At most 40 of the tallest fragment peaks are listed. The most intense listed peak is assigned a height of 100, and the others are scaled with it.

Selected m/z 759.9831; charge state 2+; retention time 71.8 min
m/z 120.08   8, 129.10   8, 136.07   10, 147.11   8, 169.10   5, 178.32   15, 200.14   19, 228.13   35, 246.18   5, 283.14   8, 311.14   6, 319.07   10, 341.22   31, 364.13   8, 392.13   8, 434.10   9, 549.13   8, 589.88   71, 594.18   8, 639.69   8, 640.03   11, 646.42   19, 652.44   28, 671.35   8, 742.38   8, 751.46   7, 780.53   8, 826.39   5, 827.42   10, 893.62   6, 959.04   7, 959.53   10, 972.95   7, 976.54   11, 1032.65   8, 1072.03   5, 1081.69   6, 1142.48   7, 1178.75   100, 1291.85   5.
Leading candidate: NLLPTSIKPPVLVK, 99%
PTMs: none; Elemental formula: C72H127N17O18
Marked peaks: y1 at 147.11, y2 at 246.18, y6 at 652.44, y7 at 780.53, y8 at 893.62, y10 at 1081.69, y11 at 1178.75, y11++ at 589.88, y12 at 1291.85, y12++ at 646.42, b2 at 228.13, b3 at 341.22, y1-H2O at 129.10, a2 at 200.14, precursor-NH3++ at 751.46

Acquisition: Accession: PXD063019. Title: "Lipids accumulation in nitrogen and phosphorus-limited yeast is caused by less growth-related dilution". The study's record names Yarrowia lipolytica and Rhodotorula toruloides. Sample conditions: strain: IFO0880; material: cells; method: label-free data-dependent acquisition, Orbitrap Fusion Lumos. Digestion enzyme: trypsin. Which fragmentation method? HCD.